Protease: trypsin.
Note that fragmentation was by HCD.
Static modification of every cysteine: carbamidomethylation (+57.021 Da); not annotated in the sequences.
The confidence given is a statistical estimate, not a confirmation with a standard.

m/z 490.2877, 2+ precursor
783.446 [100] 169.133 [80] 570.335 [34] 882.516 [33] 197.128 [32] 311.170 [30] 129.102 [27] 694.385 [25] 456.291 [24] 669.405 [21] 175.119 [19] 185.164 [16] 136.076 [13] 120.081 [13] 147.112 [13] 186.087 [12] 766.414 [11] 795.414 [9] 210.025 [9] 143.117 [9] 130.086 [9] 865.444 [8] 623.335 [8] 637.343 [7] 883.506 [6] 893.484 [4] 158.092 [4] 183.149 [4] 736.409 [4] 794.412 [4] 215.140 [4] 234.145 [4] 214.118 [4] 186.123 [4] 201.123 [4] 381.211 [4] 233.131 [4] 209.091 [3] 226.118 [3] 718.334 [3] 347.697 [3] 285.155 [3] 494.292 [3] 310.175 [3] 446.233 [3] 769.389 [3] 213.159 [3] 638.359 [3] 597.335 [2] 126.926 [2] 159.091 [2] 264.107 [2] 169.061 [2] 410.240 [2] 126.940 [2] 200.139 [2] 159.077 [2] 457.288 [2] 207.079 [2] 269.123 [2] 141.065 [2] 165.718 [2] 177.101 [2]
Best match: PVNVNPAIR
Est. probability: 0.99
Formula: C43H74N14O12 | Monoisotopic mass: 978.5611 Da | Error: -0.2 ppm | Intensity explained: 59% | Precursor neutral mass: 978.561 Da | Order not shown by the fragments: P6-I8
Fragment ions: y1-NH3 158.092; a2 169.133; y1 175.119; int(VN-CO) 186.123; b2 197.128; int(VN) 214.118; b3 311.170; b4 410.240; y4 456.291; y5 570.335; y6 669.405; y7-NH3 766.414; y7 783.446; y8 882.516